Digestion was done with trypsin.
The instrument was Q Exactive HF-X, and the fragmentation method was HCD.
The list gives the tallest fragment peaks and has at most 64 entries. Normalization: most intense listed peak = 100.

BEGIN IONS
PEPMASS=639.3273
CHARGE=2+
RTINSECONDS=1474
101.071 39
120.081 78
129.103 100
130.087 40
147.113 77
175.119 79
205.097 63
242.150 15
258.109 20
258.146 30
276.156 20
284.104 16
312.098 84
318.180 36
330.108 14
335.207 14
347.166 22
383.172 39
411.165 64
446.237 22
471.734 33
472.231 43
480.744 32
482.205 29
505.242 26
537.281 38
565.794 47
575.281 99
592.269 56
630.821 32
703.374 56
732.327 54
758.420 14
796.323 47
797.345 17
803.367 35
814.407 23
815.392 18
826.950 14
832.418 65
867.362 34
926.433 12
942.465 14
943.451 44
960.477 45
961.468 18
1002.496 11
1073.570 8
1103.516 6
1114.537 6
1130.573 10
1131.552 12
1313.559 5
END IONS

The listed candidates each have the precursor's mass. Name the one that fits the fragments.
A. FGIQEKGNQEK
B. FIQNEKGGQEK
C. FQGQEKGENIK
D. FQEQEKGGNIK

Option A, FGIQEKGNQEK. The b and y ions that match come to 16 for A, 6 for B, 4 for C and 4 for D.

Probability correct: 0.99
Marked peaks: [(101.07, "imm Q"), (120.08, "imm F"), (129.10, "y1-H2O"), (130.09, "y1-NH3"), (147.11, "y1"), (205.10, "b2"), (242.15, "internal IQ"), (258.11, "internal QE"), (258.15, "y2-H2O"), (276.16, "y2"), (318.18, "b3"), (446.24, "b4"), (471.73, "y8-H2O++"), (472.23, "y8-NH3++"), (480.74, "y8++"), (537.28, "y9++"), (565.79, "y10++"), (575.28, "b5"), (630.82, "parent-NH3++"), (703.37, "b6"), (814.41, "y7-H2O"), (815.39, "y7-NH3"), (832.42, "y7"), (942.47, "y8-H2O"), (943.45, "y8-NH3"), (960.48, "y8"), (1002.50, "b9"), (1073.57, "y9"), (1114.54, "b10-NH3"), (1130.57, "y10"), (1131.55, "b10")]